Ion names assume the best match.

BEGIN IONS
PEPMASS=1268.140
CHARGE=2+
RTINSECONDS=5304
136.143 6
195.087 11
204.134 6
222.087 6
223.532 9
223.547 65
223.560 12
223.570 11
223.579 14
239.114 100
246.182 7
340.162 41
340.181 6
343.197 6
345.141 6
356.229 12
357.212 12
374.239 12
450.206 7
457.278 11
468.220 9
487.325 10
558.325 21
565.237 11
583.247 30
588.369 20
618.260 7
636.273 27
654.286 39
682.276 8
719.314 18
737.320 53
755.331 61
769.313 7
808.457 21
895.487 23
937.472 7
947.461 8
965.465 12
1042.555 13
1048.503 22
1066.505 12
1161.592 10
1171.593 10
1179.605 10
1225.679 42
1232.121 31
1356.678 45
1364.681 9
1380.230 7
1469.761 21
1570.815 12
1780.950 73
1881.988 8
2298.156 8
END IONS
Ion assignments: 246.182 y2, 374.239 y3, 487.325 y4, 588.369 y5, 808.457 y7, 895.487 y8, 1042.555 y9, 1171.593 y10, 1356.678 y12, 1469.761 y13, 1570.815 y14, 1780.950 y16, 1881.988 y17, 239.114 b2, 340.162 b3, 468.220 b4, 583.247 b5, 654.286 b6, 755.331 b7, 965.465 b9, 1066.505 b10, 1179.605 b11, 1364.681 b13, 356.229 y3-H2O, 357.212 y3-NH3, 450.206 b4-H2O, 565.237 b5-H2O, 636.273 b6-H2O, 737.320 b7-H2O, 947.461 b9-H2O, 1048.503 b10-H2O, 1161.592 b11-H2O, 937.472 a9, 343.197 int(TIQ), 345.141 int(TQD)
Candidate peptides: {"THTQDATPLTLGQEFSGYTIQVK": "high, 99%"}
PTMs: none | Chemical formula: C112H175N29O38 | Calculated monoisotopic mass: 2534.2653 Da | Backbone bonds with an ion: 17 of 22 | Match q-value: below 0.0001 | Protein: fumarate hydratase (KK1_006899, A0A151U4H2) | Protein positions: 218-240 | Organism: Cajanus cajan | Order not fixed by the main ion series: T1-H2, P8-L9, G12-Q13, G17-Y18, V22-K23

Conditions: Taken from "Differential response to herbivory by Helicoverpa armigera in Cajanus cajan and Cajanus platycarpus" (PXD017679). Sample: Cajanus cajan. Recorded for this sample: material: leaf. Digestion: trypsin. Run on Q Exactive HF.